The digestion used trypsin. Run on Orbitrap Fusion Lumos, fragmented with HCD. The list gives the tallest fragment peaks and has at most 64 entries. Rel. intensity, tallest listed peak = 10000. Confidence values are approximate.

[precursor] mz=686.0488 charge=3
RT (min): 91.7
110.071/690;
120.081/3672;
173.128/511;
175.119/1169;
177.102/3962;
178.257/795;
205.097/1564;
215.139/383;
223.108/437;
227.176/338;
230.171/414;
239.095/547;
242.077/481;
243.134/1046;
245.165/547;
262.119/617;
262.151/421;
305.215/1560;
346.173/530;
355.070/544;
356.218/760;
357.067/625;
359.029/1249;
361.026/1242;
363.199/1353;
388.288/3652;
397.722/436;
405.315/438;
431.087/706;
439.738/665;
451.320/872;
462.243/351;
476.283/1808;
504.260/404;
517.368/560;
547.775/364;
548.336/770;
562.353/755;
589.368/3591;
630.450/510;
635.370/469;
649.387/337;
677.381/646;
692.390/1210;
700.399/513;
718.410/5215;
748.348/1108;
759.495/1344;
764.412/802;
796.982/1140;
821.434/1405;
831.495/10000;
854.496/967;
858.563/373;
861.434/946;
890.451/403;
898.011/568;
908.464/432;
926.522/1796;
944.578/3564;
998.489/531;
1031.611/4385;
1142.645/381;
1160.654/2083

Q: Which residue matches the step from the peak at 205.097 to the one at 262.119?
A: The residue matching the gap of 57.022 is glycine (G), residue mass 57.021.

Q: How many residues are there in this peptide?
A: It contains 16 residues.

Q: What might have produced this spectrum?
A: GFGSDK[TMTpro]ESILELITSR
Confidence: 0.99

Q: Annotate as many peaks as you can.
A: 175.119 y1, 262.151 y2, 363.199 y3, 476.283 y4, 589.368 y5, 718.410 y6, 831.495 y7, 944.578 y8, 1031.611 y9, 1160.654 y10, 796.982 y11++, 854.496 y12++, 926.522 y14++, 205.097 b2, 262.119 b3, 346.173 y3-NH3, 700.399 y6-H2O, 1142.645 y10-H2O, 439.738 b6-H2O++, 504.260 b7-H2O++, 547.775 b8-H2O++, 177.102 a2, 215.139 internal-IT, 227.176 internal-IL, 243.134 internal-LE, 356.218 internal-ILE, 548.336 internal-DK[TMTpro], 562.353 internal-K[TMTpro]E, 635.370 internal-SDK[TMTpro], 649.387 internal-K[TMTpro]ES, 677.381 internal-DK[TMTpro]E, 692.390 internal-GSDK[TMTpro], 764.412 internal-SDK[TMTpro]E, 120.081 imm. F, 305.215 cleaved tag

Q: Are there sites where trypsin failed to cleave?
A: 1 (after K6).